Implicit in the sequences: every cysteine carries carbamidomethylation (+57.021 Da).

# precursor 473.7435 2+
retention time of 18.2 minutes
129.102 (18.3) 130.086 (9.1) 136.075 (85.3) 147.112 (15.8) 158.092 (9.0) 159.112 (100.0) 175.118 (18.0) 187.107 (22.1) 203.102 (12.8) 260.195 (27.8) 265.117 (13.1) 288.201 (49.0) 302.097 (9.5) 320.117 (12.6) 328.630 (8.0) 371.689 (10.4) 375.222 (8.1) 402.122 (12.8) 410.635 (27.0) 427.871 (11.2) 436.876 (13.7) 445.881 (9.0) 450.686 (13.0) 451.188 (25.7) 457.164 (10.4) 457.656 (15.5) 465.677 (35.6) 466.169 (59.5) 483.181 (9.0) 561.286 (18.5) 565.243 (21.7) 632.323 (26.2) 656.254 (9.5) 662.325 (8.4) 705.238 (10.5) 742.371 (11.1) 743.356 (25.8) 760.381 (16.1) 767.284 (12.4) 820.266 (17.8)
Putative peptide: SVQAGEDLK
Confidence: secure
Modifications: none | Error: -4.5 ppm | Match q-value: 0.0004 | Source protein: Titin (Ttn, A2ASS6) | Protein's organism: Mus musculus | Measured neutral mass: 945.472 Da | Termini: one end was not made by the enzyme
Annotated peaks: y1 = 147.11 | y2 = 260.20 | y3 = 375.22 | y5 = 561.29 | y6 = 632.32 | y7 = 760.38 | b2 = 187.11 | y1-H2O = 129.10 | y1-NH3 = 130.09 | y7-H2O = 742.37 | y7-NH3 = 743.36 | y7-H2O 2+ = 371.69 | a2 = 159.11 | GED internal = 302.10

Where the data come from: Taxon: Mus musculus. Experimental condition: strain: C57BL/6J; material: quadriceps muscle; extract: multiplexed kinase inhibitor bead enrichment. The proteins were cleaved with trypsin. Instrument: Q Exactive HF (fragmentation by HCD).